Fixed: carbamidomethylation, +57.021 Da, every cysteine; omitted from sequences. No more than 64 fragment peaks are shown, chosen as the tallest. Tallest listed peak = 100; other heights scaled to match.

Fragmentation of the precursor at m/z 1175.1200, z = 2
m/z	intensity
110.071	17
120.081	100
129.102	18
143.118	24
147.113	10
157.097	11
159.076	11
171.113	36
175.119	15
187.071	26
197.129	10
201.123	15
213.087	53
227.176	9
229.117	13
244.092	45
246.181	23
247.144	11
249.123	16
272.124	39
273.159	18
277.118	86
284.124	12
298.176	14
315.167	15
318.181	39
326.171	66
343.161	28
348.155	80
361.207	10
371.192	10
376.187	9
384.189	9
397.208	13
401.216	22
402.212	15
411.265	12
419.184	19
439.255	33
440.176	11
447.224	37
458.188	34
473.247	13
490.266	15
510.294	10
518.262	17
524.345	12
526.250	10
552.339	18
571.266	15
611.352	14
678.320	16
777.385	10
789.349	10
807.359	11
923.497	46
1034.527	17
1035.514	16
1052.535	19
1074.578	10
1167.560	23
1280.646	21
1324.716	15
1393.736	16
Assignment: AVFEAPDILLLDEPTNHLDVK
Estimated confidence: 99%
Alternatives: n/a
Calculated mass: 2348.2264 Da; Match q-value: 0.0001; Organism: Neurospora crassa
Fragment matches: immonium H at 110.071, immonium F at 120.081, y1-H2O at 129.102, a2 at 143.118, y1 at 147.113, b2 at 171.113, y2 at 246.181, int(APD) at 284.124, b3 at 318.181, int(PDI) at 326.171, int(FEA) at 348.155, y3 at 361.207, int(VFE) at 376.187, int(APDI) at 397.208, int(PDIL) at 439.255, b4 at 447.224, a5 at 490.266, b5 at 518.262, int(PDILL) at 552.339, y5 at 611.352, int(PTNHLD) at 678.320, y8 at 923.497, y9-H2O at 1034.527, y9-NH3 at 1035.514, y9 at 1052.535, y10 at 1167.560, y11 at 1280.646, y12 at 1393.736

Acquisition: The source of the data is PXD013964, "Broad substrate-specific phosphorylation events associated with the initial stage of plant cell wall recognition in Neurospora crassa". In terms of species, the sample is from Neurospora crassa. Sample conditions: strain: FGSC 2489; genotype: wild type; medium: Vogel's salts, pre-grown on 2% sucrose; treatment: glucomannodextrins; dose: 2 mM; time: 2 minute. Proteolytic enzyme: trypsin. Source instrument: Q Exactive.